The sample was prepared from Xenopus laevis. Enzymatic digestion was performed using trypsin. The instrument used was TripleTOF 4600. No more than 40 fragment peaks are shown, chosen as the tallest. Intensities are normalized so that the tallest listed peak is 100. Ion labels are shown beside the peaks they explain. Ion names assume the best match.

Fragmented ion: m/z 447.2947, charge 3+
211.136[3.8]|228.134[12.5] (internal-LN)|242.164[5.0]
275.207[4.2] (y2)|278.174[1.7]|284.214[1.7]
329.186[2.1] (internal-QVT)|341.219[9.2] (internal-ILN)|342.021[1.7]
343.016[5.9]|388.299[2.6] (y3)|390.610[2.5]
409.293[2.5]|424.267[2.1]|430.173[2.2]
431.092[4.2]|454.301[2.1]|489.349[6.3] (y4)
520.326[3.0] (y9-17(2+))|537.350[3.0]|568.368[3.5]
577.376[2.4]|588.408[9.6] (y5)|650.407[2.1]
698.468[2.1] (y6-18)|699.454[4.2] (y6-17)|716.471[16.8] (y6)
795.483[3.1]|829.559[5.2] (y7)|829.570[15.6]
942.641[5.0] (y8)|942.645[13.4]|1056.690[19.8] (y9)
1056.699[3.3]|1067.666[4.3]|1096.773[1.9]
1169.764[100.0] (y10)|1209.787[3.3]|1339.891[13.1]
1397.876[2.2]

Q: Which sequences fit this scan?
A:
1. GILNLLQVTIKK, probability 99%